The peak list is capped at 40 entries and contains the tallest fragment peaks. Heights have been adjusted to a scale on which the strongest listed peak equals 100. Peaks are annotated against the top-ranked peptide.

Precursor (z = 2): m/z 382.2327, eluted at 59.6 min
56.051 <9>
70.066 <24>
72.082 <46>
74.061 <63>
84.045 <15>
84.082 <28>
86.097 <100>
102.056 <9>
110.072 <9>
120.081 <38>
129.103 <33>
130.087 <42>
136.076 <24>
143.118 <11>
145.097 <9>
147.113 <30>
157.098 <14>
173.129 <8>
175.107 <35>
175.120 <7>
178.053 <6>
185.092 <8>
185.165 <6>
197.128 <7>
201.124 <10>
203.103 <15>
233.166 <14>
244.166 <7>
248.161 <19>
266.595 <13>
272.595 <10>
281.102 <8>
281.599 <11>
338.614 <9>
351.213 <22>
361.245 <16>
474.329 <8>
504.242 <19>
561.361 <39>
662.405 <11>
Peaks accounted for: 147.113: y1 +K, 248.161: y2 +T, 361.245: y3 +L, 474.329: y4 +L, 561.361: y5 +S, 662.405: y6 +T, 203.103: b2 +TT, 129.103: y1-18, 130.087: y1-17, 185.092: b2-18, 74.061: a1, 175.107: a2, 173.129: int SL-28, 201.124: int SL, 84.082: imm. K-17, 86.097: imm. L/I
Match: TTSLLTK
ID confidence: almost certain, 99%
Runners-up: -
Monoisotopic mass: 762.4487 Da
Bond coverage: 6 of 6
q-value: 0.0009
From protein: Nucleolar pre-ribosomal-associated protein 1 (URB1, P34241)
Position in protein: 82-88
Taxon: Saccharomyces cerevisiae
Stretches of unproven order: none

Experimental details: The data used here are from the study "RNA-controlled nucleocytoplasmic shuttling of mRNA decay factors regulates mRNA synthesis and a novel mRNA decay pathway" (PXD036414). Sample origin: Saccharomyces cerevisiae. Experimental condition: treatment: anti-FLAG pull-down (bait Xrn1-FLAG); extract: SDS-PAGE in-gel tryptic digest. The proteins were cleaved with trypsin. Acquisition: HCD on Q Exactive.